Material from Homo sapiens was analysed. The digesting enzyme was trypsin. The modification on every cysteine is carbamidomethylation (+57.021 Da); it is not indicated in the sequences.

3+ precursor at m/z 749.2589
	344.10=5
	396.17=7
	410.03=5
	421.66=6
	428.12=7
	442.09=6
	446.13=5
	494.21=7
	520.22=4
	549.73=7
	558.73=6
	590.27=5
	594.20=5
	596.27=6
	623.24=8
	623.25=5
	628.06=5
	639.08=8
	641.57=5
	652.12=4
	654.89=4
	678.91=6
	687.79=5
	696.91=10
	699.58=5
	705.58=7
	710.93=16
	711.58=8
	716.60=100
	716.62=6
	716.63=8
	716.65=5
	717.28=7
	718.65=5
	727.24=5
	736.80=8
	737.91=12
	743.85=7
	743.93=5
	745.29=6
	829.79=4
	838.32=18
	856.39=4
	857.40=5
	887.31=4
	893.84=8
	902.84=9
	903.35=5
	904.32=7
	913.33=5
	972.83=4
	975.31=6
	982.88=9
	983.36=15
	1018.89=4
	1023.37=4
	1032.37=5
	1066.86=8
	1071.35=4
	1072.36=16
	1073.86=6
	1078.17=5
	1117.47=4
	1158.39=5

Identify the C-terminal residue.
Lysine (K)

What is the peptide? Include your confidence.
NS(+79.97)CEGEDEEEMEHQEEGK [firm, 99%]

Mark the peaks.
- 590.27: y5+
- 856.39: y7+ +EH
- 494.21: y8++ +M
- 558.73: y9++ +E
- 623.25: y10++ +E
- 687.79: y11++ +E
- 745.29: y12++ +D
- 838.32: y14++ +GE
- 902.84: y15++ +E
- 549.73: y9-H2O++
- 893.84: y15-H2O++
- 344.10: b3-H3PO4+
- 972.83: b16-H3PO4++
- 716.60: precursor-H3PO4+++

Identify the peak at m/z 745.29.
You are looking at y12++ at m/z 745.29, which corresponds to the last 12 residues (DEEEMEHQEEGK), charge 2+.

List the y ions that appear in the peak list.
y5, y7, y8, y9, y10, y11, y12, y14 and y15.

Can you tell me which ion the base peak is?
At m/z 716.60: precursor-H3PO4+++, corresponding to the whole peptide after loss of phosphoric acid.